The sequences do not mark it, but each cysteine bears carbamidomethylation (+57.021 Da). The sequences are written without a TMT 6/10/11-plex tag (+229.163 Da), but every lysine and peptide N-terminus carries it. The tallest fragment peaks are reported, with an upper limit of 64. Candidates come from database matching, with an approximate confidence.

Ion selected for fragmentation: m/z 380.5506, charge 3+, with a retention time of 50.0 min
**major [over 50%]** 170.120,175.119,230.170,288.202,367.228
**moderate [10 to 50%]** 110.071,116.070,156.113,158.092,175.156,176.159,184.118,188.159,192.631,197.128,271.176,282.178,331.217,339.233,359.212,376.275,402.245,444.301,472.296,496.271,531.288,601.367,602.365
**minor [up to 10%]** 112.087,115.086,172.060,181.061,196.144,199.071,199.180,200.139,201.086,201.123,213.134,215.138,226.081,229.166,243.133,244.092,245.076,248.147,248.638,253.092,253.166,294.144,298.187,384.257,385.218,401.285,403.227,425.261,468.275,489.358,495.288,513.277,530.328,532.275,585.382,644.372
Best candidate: HEIENLR
Probability correct: 0.75
Not ruled out: HELENLR 0.25
Leucine and isoleucine cannot be told apart here.
What each peak is, assuming the first: H immonium at 110.071, R-NH3 immonium at 112.087, y1-NH3 at 158.092, y1 at 175.119, b1++ at 184.118, internal-EI-CO at 215.138, internal-EN-H2O at 226.081, cleaved tag at 230.170, internal-EI at 243.133, internal-EN at 244.092, b2++ at 248.638, y2-NH3 at 271.176, y2 at 288.202, a1 at 339.233, b1 at 367.228, y3-NH3 at 385.218, y3 at 402.245, a2 at 468.275, b2 at 496.271, y4-H2O at 513.277, y4 at 531.288, y5 at 644.372

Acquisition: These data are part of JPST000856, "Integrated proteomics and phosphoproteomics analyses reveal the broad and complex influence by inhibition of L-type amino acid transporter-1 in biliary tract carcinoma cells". The analysed material came from Homo sapiens. Sample details: strain: KKU-100; material: biliary tract cancer cells; extract: whole proteome. Protein cleavage by trypsin. These spectra were measured on Q Exactive.